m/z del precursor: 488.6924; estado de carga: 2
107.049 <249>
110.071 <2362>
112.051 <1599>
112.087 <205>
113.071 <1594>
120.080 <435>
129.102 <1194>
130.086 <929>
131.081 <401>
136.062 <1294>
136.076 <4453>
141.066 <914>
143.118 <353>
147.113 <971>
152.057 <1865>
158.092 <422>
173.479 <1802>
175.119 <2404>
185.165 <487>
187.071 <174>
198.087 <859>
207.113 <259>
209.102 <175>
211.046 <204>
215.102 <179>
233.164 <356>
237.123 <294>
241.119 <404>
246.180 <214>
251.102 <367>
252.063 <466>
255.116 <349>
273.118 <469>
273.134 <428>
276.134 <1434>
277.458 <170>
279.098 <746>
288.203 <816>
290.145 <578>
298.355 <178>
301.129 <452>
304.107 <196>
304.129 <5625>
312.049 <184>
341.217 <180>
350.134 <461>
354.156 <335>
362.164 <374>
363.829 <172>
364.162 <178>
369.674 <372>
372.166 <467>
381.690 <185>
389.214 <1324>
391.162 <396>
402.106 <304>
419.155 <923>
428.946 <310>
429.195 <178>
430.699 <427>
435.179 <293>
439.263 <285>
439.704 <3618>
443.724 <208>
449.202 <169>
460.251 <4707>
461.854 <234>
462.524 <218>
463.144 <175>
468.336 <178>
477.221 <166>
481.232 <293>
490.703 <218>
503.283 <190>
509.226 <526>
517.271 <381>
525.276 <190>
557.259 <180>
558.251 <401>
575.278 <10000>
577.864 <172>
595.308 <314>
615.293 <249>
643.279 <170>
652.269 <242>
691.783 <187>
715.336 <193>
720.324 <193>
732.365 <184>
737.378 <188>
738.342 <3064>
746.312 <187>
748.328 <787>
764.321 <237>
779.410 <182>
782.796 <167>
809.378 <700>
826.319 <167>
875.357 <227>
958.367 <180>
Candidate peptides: {"S[+79.9663]AYDAVDR": "99%"}
Theoretical neutral mass: 975.3699 Da
Share of listed intensity explained: 56%
Cleavages seen: 7 of 7
Precursor neutral mass: 975.370 Da
Stretches of unproven order: none
Ion assignments: y(5) at 575.278, b(3)-H3PO4 at 304.129, y(4) at 460.251, immonium Y at 136.076, p-H3PO4++ at 439.704, y(6) at 738.342, y(1) at 175.119, y(3) at 389.214, b(4)-H3PO4 at 419.155, b(2)-H3PO4 at 141.066, int YD at 279.098, y(7) at 809.378, y(2) at 290.145, y(2)-NH3 at 273.118, int AYD at 350.134, y(1)-NH3 at 158.092, y(5)-NH3 at 558.251, y(6)++ at 369.674, int YD-CO at 251.102, b(3) at 402.106, immonium R-NH3 at 112.087, a(2) at 211.046, y(6)-H2O at 720.324, int VD at 215.102, int DA at 187.071, int YDAV at 449.202

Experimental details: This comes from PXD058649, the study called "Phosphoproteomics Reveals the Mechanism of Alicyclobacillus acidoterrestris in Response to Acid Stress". Source species: Alicyclobacillus acidoterrestris. Experimental condition: material: cells; medium: AAM medium. Digestion enzyme: trypsin. Acquired on Q Exactive HF with HCD.